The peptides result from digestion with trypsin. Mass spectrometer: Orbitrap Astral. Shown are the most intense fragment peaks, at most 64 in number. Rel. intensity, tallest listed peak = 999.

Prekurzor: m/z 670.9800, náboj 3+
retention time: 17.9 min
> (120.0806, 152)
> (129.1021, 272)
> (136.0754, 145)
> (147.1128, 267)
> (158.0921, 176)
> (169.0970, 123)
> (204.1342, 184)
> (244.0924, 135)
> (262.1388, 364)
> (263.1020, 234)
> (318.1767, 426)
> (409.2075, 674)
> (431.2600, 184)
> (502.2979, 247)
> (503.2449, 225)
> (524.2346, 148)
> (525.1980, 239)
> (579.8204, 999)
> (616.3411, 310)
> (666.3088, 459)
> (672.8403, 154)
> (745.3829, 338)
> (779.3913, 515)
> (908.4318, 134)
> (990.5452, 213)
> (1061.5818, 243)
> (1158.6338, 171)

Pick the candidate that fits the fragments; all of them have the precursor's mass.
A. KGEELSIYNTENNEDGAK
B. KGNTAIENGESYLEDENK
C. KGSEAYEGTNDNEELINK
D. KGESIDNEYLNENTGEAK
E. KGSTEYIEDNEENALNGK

(E)
Matched b and y ions per candidate: 1 for A, 1 for B, 1 for C, 1 for D and 11 for E.

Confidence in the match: almost certain, 99%
Matched peaks:
mz,ion
779.3913,b7
666.3088,b6
318.1767,y3
745.3829,y7
616.3411,y6
129.1021,y1-H2O
147.1128,y1
502.2979,y5
503.2449,b5
431.2600,y4
204.1342,y2
136.0754,imm. Y
244.0924,int NE
908.4318,b8
169.0970,b2-NH3